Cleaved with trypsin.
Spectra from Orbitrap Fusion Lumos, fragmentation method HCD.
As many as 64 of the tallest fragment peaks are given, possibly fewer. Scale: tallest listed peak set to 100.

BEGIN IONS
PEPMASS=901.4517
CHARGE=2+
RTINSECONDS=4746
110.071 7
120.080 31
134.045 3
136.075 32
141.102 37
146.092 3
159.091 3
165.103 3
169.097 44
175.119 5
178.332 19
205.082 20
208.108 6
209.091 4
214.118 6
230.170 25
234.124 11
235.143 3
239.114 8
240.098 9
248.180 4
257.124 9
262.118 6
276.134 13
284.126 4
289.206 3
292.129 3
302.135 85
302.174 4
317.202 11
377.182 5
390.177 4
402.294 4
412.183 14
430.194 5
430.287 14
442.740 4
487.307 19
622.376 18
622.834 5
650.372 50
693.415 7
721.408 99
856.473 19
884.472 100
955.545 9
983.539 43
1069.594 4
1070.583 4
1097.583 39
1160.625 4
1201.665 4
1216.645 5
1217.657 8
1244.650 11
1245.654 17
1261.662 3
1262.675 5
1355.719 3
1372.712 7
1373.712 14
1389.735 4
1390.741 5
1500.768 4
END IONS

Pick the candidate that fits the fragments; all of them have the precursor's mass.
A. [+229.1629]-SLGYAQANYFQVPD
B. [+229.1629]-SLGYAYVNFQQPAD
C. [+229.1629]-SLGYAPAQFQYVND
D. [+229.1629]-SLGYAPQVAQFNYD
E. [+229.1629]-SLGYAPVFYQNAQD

The answer is [+229.1629]-SLGYAYVNFQQPAD, option B.

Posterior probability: 0.99
Identified fragments: 120.080 imm. F; 134.045 y(1); 136.075 imm. Y; 141.102 PA-CO internal; 169.097 PA internal; 205.082 y(2); 214.118 VN internal; 230.170 whole tag; 234.124 NF-CO internal; 257.124 QQ internal; 262.118 NF internal; 276.134 FQ internal; 284.126 y(3)-H2O; 289.206 a(1); 292.129 GYA internal; 302.135 y(3); 317.202 b(1); 377.182 YVN internal; 390.177 NFQ internal; 402.294 a(2); 412.183 y(4)-H2O; 430.194 y(4); 430.287 b(2); 487.307 b(3); 622.376 a(4); 650.372 b(4); 693.415 a(5); 721.408 b(5); 856.473 a(6); 884.472 b(6); 955.545 a(7); 983.539 b(7); 1069.594 a(8); 1097.583 b(8); 1244.650 b(9); 1245.654 b(9) 13C; 1372.712 b(10); 1500.768 b(11)